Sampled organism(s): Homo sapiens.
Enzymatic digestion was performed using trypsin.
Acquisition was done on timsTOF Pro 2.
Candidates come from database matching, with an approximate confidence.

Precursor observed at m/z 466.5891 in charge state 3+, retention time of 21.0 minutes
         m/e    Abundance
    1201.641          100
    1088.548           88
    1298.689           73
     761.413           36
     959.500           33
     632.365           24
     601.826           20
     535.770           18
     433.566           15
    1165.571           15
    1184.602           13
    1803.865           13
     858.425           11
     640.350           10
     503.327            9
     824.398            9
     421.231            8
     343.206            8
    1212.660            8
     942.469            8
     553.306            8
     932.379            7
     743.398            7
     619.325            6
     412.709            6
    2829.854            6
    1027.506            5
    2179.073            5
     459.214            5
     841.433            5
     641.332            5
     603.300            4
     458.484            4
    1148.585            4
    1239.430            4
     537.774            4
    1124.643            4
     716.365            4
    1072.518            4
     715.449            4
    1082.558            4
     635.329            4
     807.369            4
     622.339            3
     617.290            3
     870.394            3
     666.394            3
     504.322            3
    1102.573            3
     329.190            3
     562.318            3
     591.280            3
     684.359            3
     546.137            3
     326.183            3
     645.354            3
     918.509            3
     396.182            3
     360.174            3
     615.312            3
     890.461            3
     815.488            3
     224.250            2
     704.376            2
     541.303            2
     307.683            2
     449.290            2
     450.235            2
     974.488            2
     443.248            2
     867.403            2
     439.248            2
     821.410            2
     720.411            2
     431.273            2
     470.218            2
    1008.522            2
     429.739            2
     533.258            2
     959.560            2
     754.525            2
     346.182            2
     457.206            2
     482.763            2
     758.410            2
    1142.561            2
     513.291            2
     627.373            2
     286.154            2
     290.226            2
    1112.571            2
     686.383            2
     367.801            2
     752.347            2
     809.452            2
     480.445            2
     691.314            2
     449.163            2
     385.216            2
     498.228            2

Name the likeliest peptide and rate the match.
{"VPLETNSSARPAR": 0.99}

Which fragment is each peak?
[(326.183, "y3-NH3+"), (329.190, "y6++"), (343.206, "y3+"), (429.739, "y8++"), (433.566, "y12+++"), (439.248, "b4+"), (535.770, "y10-H2O++"), (640.350, "y6-NH3+"), (641.332, "y12-NH3++"), (841.433, "y8-NH3+"), (942.469, "y9-NH3+"), (959.500, "y9+"), (1088.548, "y10+"), (1184.602, "y11-NH3+"), (1201.641, "y11+"), (1298.689, "y12+")]